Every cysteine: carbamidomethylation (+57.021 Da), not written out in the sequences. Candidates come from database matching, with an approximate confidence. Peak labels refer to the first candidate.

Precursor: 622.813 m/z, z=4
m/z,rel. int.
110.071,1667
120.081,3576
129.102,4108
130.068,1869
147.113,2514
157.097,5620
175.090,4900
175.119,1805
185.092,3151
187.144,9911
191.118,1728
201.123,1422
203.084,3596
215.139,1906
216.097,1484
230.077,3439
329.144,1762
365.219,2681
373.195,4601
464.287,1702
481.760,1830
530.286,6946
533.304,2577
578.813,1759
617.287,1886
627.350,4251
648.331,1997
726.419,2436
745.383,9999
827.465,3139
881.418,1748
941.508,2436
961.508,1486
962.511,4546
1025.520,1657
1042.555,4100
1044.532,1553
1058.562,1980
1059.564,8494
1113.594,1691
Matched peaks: 147.113: y1 +K, 533.304: y4 +TER, 648.331: y5 +D, 745.383: y6 +P, 373.195: y6++, 1044.532: y9 +EAV, 881.418: y15++, 215.139: b2 +TL, 129.102: y1-H2O, 187.144: a2, 329.144: internal-DNV
Leading candidate: TLDNVAIAEEEKMEAVPDTERK
Probability: 0.90
Elemental formula: C104H174N28O40S; Monoisotopic mass: 2487.2163 Da; Explained intensity: 33%; Bonds covered: 7 of 21; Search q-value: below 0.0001; Protein match: (E3-independent) E2 ubiquitin-conjugating enzyme UBE2O (Ube2o, Q6ZPJ3); Residues: 864-885; Taxon: Mus musculus

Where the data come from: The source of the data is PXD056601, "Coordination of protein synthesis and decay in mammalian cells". Sample from Mus musculus. Cleavage enzyme: trypsin. Setup: Orbitrap Exploris 480, HCD.